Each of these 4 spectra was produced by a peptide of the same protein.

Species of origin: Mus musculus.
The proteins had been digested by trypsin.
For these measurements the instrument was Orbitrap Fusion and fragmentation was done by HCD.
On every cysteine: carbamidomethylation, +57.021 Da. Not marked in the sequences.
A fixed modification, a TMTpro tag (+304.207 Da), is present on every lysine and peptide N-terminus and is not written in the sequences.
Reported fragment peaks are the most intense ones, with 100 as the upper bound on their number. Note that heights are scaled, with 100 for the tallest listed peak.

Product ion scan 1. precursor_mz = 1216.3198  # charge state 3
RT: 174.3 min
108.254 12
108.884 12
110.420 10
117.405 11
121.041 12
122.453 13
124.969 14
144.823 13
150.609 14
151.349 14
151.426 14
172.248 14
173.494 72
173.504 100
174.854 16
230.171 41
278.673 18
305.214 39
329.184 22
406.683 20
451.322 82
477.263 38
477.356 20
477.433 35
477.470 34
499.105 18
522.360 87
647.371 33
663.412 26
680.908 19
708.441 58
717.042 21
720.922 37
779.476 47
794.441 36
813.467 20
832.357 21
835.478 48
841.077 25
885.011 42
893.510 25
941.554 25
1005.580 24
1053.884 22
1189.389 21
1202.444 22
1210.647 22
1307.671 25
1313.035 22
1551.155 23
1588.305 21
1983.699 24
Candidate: GDVAFVKDQTVIQNTDGNNNEAWAK
Estimated probability: 99%
Peak identities: {"451.322": "y1 +K", "522.360": "y2 +A", "708.441": "y3 +W", "779.476": "y4 +A", "1307.671": "y9", "477.263": "b2 +GD", "647.371": "b4 +VA", "794.441": "b5 +F", "893.510": "b6 +V", "663.412": "b7++ +K", "720.922": "b8++ +D", "835.478": "b10++ +QT", "885.011": "b11++ +V", "941.554": "b12++ +I", "1005.580": "b13++ +Q", "1210.647": "parent-NH3+++", "329.184": "internal-QTV", "305.214": "whole tag"}

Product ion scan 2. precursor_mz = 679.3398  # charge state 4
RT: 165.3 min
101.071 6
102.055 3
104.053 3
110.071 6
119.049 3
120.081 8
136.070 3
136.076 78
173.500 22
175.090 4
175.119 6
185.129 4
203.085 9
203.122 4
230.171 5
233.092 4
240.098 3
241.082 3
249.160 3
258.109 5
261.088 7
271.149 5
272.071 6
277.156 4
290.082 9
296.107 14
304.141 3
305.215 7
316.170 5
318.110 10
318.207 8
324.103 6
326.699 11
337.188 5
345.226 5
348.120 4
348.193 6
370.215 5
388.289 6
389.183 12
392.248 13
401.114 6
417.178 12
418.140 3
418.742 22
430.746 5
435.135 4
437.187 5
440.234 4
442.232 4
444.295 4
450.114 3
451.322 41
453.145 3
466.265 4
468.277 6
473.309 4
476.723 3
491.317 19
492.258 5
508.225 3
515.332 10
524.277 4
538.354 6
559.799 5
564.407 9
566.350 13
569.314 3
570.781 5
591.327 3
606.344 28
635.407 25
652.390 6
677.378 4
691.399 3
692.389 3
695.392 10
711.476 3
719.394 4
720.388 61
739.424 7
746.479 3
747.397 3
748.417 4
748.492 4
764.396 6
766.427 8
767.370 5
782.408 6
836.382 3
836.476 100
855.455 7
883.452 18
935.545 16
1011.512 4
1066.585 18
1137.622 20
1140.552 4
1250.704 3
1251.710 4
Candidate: SVDDYQECYLAMVPSHAVVAR
Estimated probability: 99%
Peak identities: {"175.119": "y1 +R", "345.226": "y3 +VA", "444.295": "y4 +V", "515.332": "y5 +A", "652.390": "y6 +H", "326.699": "y6++", "739.424": "y7 +S", "370.215": "y7++", "836.476": "y8 +P", "418.742": "y8++", "935.545": "y9 +V", "468.277": "y9++", "1066.585": "y10 +M", "1137.622": "y11 +A", "569.314": "y11++", "1250.704": "y12 +L", "392.248": "b1 +S", "491.317": "b2 +V", "606.344": "b3 +D", "473.309": "b2-H2O", "175.090": "internal-AM-CO", "185.129": "internal-LA", "203.085": "internal-AM", "240.098": "internal-QE-H2O", "249.160": "internal-YL-CO", "258.109": "internal-QE", "272.071": "internal-EC-H2O", "277.156": "internal-YL", "290.082": "internal-EC", "296.107": "internal-CY-CO", "316.170": "internal-LAM", "324.103": "internal-CY", "348.193": "internal-YLA", "418.140": "internal-QEC", "435.135": "internal-ECY-H2O", "437.187": "internal-CYL", "453.145": "internal-ECY", "492.258": "internal-PSHAV", "508.225": "internal-CYLA", "591.327": "internal-PSHAVV", "101.071": "Q immonium", "102.055": "E immonium", "104.053": "M immonium", "110.071": "H immonium", "136.076": "Y immonium", "305.215": "whole tag", "1251.710": "y12 M+1"}

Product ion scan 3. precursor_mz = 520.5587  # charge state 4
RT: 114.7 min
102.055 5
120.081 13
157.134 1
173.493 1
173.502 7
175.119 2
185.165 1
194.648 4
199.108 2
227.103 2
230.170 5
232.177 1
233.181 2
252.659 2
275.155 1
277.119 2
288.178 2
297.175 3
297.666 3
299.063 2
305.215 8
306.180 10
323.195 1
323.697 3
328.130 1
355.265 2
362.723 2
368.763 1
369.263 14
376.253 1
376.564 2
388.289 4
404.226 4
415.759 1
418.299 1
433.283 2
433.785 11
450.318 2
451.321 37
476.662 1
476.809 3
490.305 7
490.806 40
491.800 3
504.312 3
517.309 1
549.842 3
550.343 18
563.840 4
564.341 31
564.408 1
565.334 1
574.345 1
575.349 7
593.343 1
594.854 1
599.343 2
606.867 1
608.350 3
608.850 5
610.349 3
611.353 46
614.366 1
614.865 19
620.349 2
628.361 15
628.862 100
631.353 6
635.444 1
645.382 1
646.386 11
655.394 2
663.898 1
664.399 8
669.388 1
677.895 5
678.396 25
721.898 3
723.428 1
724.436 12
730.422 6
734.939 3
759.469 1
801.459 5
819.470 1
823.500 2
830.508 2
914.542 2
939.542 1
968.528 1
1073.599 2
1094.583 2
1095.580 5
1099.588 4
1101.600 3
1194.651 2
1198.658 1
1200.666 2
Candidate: KENFEVLCK
Estimated probability: 99%
Peak identities: {"451.321": "y1 +K", "611.353": "y2 +C", "306.180": "y2++", "724.436": "y3 +L", "362.723": "y3++", "823.500": "y4 +V", "369.263": "b1++ +K", "433.785": "b2++ +E", "490.806": "b3++ +N", "564.341": "b4++ +F", "628.862": "b5++ +E", "678.396": "b6++ +V", "734.939": "b7++ +L", "593.343": "y2-H2O", "297.666": "y2-NH3++", "620.349": "b5-NH3++", "669.388": "b6-H2O++", "277.119": "internal-FE", "102.055": "E immonium", "120.081": "F immonium", "305.215": "whole tag"}
Probably mixed in: AQAALAVNISAAR (3+, m/z 520.64): y1 175.119, y4 404.226, b2 504.312, y5 517.309, b3 575.349, y6 631.353, b4 646.386, y7 730.422, b5 759.469, y8 801.459, b6 830.508, y9 914.542

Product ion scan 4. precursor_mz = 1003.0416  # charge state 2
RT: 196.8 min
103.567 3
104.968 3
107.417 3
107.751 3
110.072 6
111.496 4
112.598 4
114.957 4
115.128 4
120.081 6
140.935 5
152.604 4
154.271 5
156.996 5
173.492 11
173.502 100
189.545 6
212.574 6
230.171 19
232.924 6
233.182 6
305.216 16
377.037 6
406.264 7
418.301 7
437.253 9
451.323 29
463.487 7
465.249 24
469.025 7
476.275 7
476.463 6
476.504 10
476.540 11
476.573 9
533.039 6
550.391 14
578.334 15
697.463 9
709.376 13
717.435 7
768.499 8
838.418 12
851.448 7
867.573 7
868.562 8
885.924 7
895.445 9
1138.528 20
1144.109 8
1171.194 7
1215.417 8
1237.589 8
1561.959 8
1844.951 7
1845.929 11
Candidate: CLMEGAGDVAFVK
Estimated probability: 99%
Peak identities: {"451.323": "y1 +K", "550.391": "y2 +V", "697.463": "y3 +F", "768.499": "y4 +A", "867.573": "y5 +V", "465.249": "b1 +C", "578.334": "b2 +L", "709.376": "b3 +M", "838.418": "b4 +E", "895.445": "b5 +G", "1138.528": "b8 +AGD", "1237.589": "b9 +V", "437.253": "a1", "120.081": "F immonium", "305.216": "whole tag"}

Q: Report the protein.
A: Serotransferrin (TF, Q29443, Bos taurus).

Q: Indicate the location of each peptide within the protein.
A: CLMEGAGDVAFVK (217-229), SVDDYQECYLAMVPSHAVVAR (257-277), GDVAFVKDQTVIQNTDGNNNEAWAK (554-578), KENFEVLCK (582-590).

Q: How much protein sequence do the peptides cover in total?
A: The peptides include 68 of the 704 residues of the protein (10%).